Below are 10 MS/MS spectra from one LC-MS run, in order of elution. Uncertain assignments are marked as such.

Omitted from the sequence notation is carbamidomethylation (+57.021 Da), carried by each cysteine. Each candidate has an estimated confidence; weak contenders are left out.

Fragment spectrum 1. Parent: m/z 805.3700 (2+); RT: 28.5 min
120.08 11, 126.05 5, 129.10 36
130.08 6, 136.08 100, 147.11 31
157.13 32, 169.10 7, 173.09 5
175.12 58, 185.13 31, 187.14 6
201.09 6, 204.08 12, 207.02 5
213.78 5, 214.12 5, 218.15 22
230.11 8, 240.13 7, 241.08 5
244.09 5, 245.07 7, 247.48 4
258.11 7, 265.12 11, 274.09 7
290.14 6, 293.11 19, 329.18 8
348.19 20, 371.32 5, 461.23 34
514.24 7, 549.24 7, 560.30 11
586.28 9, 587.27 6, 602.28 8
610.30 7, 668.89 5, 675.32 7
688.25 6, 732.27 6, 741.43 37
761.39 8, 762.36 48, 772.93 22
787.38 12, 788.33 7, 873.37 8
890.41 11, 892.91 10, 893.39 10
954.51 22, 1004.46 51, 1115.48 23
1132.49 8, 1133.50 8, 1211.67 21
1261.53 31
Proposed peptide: ALYEQ(+0.98)NQSDVNEAK - likely, 75%; alternatively ALYEQNQSDVNEAK via the M+1 peak - long shot, 15%
The 1 Da shift has two readings: isotope or deamidation.
From protein: DNA replication complex GINS protein PSF1 (GINS1, Q14691)
Matched peaks for the first candidate:
129.10: y1-H2O
130.08: y1-NH3
136.08: imm(Y)
147.11: y1
157.13: a2
173.09: int EA-CO
185.13: b2
201.09: int EA
214.12: int VN
218.15: y2
244.09: int Q(+0.98)N
265.12: int YE-CO
293.11: int YE
329.18: y3-H2O
348.19: b3
461.23: y4
560.30: y5
675.32: y6
762.36: y7
873.37: y8-NH3
890.41: y8
1004.46: y9
1115.48: y10-H2O
1132.49: b10-NH3
1133.50: y10

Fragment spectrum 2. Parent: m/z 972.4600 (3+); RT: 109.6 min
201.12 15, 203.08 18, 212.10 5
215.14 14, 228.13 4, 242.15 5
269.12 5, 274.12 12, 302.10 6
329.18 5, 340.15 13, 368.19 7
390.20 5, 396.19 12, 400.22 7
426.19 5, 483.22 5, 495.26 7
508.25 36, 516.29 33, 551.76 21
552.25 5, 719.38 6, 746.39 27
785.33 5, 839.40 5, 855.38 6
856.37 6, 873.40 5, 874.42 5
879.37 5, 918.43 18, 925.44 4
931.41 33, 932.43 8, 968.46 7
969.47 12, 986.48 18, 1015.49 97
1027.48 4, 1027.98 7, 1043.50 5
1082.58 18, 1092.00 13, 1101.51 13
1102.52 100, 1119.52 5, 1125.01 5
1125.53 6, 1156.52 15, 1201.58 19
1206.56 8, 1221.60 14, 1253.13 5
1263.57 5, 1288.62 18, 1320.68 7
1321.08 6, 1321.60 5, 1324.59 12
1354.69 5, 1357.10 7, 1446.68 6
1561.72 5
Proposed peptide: TLNAEGTDALGPNVDGTSVSPGDTEPMIR via the M+1 peak - toss-up, 45%; alternatively TLNAEGTDALGPN(+0.98)VDGTSVSPGDTEPMIR - toss-up, 45%
The 1 Da shift has two readings: isotope or deamidation.
From protein: Cytospin-B (SPECC1, Q5M775)
Matched peaks for the first candidate:
212.10: int PN
215.14: b2
228.13: int LN
242.15: int ALG
269.12: int GPN
329.18: b3
368.19: int GPNV
400.22: b4
426.19: int PNVD
483.22: int PNVDG
508.25: y9²⁺
516.29: y4
551.76: y10²⁺
746.39: y6
785.33: b8-NH3
855.38: b9-H2O
856.37: b9-NH3
873.40: b9
918.43: y8
968.46: b10-H2O
969.47: b10-H2O M+1
986.48: b10
1015.49: y9
1043.50: b11
1102.52: y10
1201.58: y11
1288.62: y12
1446.68: y14
1561.72: y15

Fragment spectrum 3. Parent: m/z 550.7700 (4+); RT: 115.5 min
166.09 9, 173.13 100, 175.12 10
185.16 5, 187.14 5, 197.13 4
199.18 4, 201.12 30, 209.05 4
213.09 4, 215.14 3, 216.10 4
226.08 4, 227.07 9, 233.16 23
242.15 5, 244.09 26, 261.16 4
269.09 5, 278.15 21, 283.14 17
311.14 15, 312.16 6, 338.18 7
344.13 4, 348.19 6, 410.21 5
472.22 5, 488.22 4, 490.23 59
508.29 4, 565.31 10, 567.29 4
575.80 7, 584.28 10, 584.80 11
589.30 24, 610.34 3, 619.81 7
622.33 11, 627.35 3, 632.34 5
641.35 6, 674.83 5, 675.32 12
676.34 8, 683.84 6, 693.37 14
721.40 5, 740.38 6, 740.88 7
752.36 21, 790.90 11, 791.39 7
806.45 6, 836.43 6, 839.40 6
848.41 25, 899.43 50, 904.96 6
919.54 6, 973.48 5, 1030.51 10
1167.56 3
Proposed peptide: DQFLDTLQAHGHDVNSFVR via the M+1 peak - very likely, 90%
From protein: Condensin complex subunit 1 (NCAPD2, Q15021)
Matched peaks:
175.12: y1
216.10: a2
226.08: b2-H2O
227.07: b2-NH3
244.09: b2
410.21: y7-NH3²⁺
508.29: y4
584.28: y10²⁺
619.81: y11²⁺
622.33: y5
674.83: y12-H2O²⁺
675.32: y12-NH3²⁺
683.84: y12²⁺
721.40: y6
740.38: y13²⁺
740.88: y13²⁺ M+1
790.90: y14²⁺
836.43: y7
839.40: y15-H2O²⁺
848.41: y15²⁺
904.96: y16²⁺
973.48: y8
1030.51: y9
1167.56: y10

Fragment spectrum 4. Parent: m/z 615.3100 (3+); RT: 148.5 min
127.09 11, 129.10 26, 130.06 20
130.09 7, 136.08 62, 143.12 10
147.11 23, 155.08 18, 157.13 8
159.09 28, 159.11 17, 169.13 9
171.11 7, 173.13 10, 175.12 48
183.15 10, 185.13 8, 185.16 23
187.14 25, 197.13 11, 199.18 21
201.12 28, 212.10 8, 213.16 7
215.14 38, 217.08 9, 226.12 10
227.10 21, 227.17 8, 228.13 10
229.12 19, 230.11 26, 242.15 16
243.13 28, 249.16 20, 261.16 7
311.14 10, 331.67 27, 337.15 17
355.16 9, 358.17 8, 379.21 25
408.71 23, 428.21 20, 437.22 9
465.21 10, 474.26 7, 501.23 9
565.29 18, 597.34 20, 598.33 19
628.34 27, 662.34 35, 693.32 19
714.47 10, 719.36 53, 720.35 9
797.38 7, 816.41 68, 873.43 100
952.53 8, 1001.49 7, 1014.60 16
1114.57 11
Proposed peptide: (+43.01)-TTQQIDLQGPGPWGFR - near certain, 99%
From protein: PDZ and LIM domain protein 1 (PDLIM1, O00151)
Matched peaks:
159.09: imm(W)
175.12: y1
212.10: int GPG
331.67: y5²⁺
358.17: int TQQ
379.21: y3
408.71: y7²⁺
437.22: y8²⁺
565.29: y4
662.34: y5
719.36: y6
816.41: y7
873.43: y8
1001.49: y9
1114.57: y10

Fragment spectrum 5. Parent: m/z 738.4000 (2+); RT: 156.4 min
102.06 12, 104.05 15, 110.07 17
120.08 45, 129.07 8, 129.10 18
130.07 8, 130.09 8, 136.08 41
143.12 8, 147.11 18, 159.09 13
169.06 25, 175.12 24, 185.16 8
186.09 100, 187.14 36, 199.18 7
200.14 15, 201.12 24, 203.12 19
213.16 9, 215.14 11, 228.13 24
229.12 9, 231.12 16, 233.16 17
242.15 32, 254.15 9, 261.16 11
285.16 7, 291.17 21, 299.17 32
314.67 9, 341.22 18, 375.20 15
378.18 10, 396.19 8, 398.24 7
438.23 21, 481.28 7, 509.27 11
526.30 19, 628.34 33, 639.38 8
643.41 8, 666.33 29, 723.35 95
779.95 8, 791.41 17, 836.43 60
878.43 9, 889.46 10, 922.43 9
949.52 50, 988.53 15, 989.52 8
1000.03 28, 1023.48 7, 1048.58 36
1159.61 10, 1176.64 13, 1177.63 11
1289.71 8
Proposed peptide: GQIQVILGPMFSGK via the M+1 peak - very likely, 90%
From protein: Thymidine kinase, cytosolic (TK1, P04183)
Matched peaks:
104.05: imm(M)
120.08: imm(F)
129.10: y1-H2O
130.09: y1-NH3
147.11: y1
169.06: b2-NH3
185.16: int VI-CO
186.09: b2
200.14: int QV-CO
213.16: int VI
228.13: int QV
242.15: int QI
291.17: y3
299.17: b3
341.22: int IQV
438.23: y4
509.27: b5-NH3
526.30: b5
639.38: b6
666.33: y6
723.35: y7
836.43: y8
949.52: y9
1048.58: y10
1159.61: y11-NH3
1176.64: y11

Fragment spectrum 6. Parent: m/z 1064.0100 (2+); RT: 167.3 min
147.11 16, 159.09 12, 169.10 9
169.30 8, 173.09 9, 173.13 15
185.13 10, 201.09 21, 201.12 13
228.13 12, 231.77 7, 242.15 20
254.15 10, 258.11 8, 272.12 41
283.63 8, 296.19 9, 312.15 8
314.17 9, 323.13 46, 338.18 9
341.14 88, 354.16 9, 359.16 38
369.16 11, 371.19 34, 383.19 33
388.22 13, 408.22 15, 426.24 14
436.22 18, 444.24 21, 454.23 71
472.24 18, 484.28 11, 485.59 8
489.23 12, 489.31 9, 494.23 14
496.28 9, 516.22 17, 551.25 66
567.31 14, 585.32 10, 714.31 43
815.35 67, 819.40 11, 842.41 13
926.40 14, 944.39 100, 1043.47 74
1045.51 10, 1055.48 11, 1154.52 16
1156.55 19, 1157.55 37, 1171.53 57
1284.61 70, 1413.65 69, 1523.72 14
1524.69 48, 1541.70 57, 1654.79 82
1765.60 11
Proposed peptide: EAASILQELQVETYGSMEK via the M+1 peak - very likely, 90%
From protein: 26S proteasome non-ATPase regulatory subunit 12 (PSMD12, O00232)
Matched peaks:
147.11: y1
173.09: a2
173.13: int SI-CO
201.09: b2
201.12: int SI
228.13: int QV
242.15: int LQ
272.12: b3
341.14: b4-H2O
359.16: b4
371.19: int LQE
444.24: a5
454.23: b5-H2O
472.24: b5
484.28: int ILQE
494.23: y4
551.25: y5
567.31: b6-H2O
585.32: b6
714.31: y6
815.35: y7
819.40: y14-NH3²⁺
842.41: b8
926.40: y8-H2O
944.39: y8
1043.47: y9
1171.53: y10
1284.61: y11
1413.65: y12
1523.72: y13-H2O
1524.69: y13-NH3
1541.70: y13
1654.79: y14

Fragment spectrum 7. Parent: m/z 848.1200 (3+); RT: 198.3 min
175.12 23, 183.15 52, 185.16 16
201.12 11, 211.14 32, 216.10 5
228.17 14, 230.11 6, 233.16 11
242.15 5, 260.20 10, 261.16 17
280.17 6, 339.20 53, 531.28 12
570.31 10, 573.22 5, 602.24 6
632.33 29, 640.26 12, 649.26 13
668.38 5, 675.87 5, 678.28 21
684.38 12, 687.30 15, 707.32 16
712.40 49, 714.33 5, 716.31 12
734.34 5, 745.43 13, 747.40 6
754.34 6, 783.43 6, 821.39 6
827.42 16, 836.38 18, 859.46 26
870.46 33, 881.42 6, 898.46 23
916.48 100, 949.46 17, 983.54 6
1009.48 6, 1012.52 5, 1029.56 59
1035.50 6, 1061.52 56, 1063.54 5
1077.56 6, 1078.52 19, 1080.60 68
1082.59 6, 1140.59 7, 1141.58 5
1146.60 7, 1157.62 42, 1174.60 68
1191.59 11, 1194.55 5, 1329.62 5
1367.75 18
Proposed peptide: LWYNHIAYIPIQIGNLTNLER via the M+1 peak - very likely, 90%
From protein: Volume-regulated anion channel subunit LRRC8A (LRRC8A, Q8IWT6)
Matched peaks:
175.12: y1
183.15: int IP-CO
211.14: int IP
216.10: int TN
242.15: int IQ
339.20: int PIQ
531.28: y4
570.31: y10-H2O²⁺
632.33: y5
675.87: y12-NH3²⁺
684.38: y12²⁺
714.33: b5
745.43: y6
827.42: b6
859.46: y7
870.46: a7
881.42: b7-NH3
898.46: b7
916.48: y8
1029.56: y9
1061.52: b8
1140.59: y10-NH3
1146.60: a9
1157.62: y10
1174.60: b9
1367.75: y12

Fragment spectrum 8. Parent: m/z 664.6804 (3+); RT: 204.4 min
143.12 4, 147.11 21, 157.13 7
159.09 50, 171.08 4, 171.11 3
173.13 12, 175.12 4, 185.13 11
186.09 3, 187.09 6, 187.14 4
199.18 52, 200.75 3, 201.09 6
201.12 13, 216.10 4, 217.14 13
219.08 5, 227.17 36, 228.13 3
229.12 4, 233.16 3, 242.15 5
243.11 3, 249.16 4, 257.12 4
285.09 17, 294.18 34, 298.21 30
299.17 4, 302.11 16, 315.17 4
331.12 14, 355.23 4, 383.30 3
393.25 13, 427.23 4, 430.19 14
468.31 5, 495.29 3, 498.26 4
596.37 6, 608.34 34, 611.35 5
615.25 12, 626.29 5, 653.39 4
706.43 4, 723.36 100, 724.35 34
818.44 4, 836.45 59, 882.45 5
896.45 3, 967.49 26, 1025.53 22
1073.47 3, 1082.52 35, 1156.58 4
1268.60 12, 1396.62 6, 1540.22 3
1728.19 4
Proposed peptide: LLALGQGAWDMIDSQVFK - near certain, 99%
From protein: Negative elongation factor B (NELFB, Q8WX92)
Matched peaks:
143.12: int LG-CO
147.11: y1
157.13: int LA-CO
159.09: imm(W)
171.11: int LG
185.13: int LA
186.09: int GQ
199.18: a2
201.12: int ID-CO
216.10: int SQ
227.17: b2
228.13: int QV
229.12: int ID
242.15: int ALG
243.11: int GQG
257.12: int QGA
294.18: y2
298.21: b3
299.17: int LGQ
302.11: int WD
315.17: int SQV
331.12: int DSQ
355.23: int LALG
393.25: y3
430.19: int DSQV
468.31: b5
596.37: b6
608.34: y5
626.29: y10-NH3²⁺
653.39: b7
706.43: b8-H2O
723.36: y6
818.44: y7-H2O
836.45: y7
967.49: y8
1025.53: b10
1082.52: y9
1156.58: b11
1268.60: y10

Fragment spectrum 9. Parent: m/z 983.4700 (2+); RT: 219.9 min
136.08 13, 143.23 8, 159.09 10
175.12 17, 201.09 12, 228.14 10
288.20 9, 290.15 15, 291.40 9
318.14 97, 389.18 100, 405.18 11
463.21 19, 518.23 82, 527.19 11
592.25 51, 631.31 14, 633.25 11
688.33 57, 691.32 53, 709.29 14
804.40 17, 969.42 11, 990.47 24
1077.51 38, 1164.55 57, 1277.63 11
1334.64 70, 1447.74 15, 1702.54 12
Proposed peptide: (+43.01)-AGFAELGLSSWLVEQCR - very likely, 90%
From protein: Probable ATP-dependent RNA helicase DDX49 (DDX49, Q9Y6V7)
Matched peaks:
159.09: imm(W)
175.12: y1
201.09: int AE
405.18: int GFAE
463.21: y3
592.25: y4
691.32: y5
804.40: y6
990.47: y7
1077.51: y8
1164.55: y9
1277.63: y10
1334.64: y11
1447.74: y12

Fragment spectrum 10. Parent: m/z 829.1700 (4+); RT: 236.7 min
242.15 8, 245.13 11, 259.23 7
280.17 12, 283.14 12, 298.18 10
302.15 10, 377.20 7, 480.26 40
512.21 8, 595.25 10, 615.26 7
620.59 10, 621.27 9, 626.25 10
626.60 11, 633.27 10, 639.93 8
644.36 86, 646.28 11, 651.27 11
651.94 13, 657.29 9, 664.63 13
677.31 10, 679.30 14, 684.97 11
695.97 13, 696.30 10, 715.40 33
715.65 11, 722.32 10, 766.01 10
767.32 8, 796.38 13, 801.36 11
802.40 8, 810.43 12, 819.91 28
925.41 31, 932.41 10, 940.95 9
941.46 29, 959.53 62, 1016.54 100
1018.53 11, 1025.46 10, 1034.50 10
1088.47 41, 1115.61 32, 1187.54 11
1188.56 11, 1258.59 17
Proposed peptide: EALDHMVEYVAQNTPVTWLVGPFAPGITEK via the M+1 peak - very likely, 85%; alternatively something unlisted - long shot, 15%
From protein: Perilipin-3 (PLIN3, O60664)
Matched peaks:
245.13: int PF
280.17: int TPV-H2O
298.18: int TPV
302.15: int GPF
377.20: y3
480.26: y9²⁺
644.36: y6
715.40: y7
796.38: b7
801.36: b14²⁺
925.41: b8
940.95: b17-H2O²⁺
959.53: y9
1016.54: y10
1088.47: b9
1115.61: y11
1187.54: b10
1258.59: b11

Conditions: The sample material stems from Homo sapiens. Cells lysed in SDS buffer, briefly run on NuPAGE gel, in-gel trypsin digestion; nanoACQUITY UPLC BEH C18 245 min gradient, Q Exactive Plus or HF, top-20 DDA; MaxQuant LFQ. Sample conditions: material: cultured cells; medium: RPMI 1640 with 10% fetal calf serum. The peptides result from digestion with trypsin. Ions fragmented via HCD.